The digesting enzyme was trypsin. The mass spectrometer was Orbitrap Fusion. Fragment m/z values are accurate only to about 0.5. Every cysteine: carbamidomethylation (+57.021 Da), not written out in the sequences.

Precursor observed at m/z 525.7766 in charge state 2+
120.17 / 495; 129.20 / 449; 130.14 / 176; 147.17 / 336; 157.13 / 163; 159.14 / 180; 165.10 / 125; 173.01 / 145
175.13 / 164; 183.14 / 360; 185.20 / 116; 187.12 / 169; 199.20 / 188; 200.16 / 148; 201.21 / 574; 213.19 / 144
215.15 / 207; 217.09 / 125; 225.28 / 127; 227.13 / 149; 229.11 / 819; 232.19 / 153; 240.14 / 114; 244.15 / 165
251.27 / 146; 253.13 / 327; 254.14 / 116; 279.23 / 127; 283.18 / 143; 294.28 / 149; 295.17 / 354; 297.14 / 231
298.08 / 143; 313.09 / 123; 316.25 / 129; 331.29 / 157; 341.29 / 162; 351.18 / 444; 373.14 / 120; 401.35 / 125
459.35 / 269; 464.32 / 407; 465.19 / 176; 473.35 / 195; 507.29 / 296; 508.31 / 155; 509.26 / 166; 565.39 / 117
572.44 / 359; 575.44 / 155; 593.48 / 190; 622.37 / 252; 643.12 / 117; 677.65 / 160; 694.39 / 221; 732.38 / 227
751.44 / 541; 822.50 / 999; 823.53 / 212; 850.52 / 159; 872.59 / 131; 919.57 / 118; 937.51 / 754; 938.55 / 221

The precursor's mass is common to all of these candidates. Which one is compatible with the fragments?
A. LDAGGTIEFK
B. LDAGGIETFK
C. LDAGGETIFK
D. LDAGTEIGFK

D = LDAGTEIGFK. Matched b and y ion counts: 7 for A, 7 for B, 8 for C and 11 for D.

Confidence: secure
Ion assignments: immonium F at 120.17, y1-H2O at 129.20, y1 at 147.17, a2 at 201.21, b2 at 229.11, y2 at 294.28, y3 at 351.18, y4 at 464.32, y5 at 593.48, y6 at 694.39, y7 at 751.44, y8 at 822.50, y8 13C at 823.53, y9 at 937.51, y9 13C at 938.55